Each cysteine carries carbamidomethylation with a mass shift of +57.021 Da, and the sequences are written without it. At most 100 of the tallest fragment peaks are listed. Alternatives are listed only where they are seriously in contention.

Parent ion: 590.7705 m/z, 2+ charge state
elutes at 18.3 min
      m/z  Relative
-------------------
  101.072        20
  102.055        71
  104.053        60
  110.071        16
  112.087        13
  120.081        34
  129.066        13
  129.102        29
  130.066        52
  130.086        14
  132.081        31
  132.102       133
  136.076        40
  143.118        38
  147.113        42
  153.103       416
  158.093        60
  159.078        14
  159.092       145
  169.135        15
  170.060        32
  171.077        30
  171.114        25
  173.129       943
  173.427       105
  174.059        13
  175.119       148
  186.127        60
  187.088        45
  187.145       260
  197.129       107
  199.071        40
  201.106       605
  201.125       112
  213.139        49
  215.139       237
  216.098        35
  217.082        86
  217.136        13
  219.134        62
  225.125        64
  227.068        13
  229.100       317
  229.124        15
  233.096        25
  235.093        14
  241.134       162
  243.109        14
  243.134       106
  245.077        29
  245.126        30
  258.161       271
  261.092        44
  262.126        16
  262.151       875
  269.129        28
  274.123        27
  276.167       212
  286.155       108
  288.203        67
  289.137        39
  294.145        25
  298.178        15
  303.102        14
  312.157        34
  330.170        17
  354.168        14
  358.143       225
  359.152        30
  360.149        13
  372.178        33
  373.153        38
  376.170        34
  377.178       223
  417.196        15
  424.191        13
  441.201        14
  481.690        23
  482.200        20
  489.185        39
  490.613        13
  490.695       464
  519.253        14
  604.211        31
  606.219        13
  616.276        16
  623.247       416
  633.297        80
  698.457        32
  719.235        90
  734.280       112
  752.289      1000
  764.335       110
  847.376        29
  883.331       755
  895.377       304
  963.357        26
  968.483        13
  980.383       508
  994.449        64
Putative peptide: WVMMNQDTR - 0.90
Monoisotopic mass: 1179.5165 Da; Precursor error: +8.4 ppm; Bonds covered: 7 of 8; Measured neutral mass: 1179.526 Da; Residues whose order the peaks leave open: Q6-D7
Annotated peaks:
175.119: y1
276.167: y2
519.253: y4
633.297: y5
764.335: y6
895.377: y7
994.449: y8
286.155: b2
417.196: b3
158.093: y1-NH3
616.276: y5-NH3
258.161: a2
101.072: Q immonium
104.053: M immonium
112.087: R-NH3 immonium
159.092: W immonium

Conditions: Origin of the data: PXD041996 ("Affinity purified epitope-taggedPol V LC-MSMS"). In terms of species, the sample is from Arabidopsis thaliana. Anti-FLAG affinity purification of Pol V from T87 cells, anion exchange, filter-aided urea/IAA processing, trypsin digestion; C18 nanoLC 60 min gradient, Q Exactive data-dependent top 10 HCD. Conditions of this sample: strain: T87 cell line; material: cultured cells; genotype: stably expressing 3xFLAG-10xHis-NRPE1 and GFP; extract: anti-FLAG affinity purified Pol V complex; medium: JPL3 medium. Protein digestion was performed with trypsin. Acquired on Q Exactive with HCD.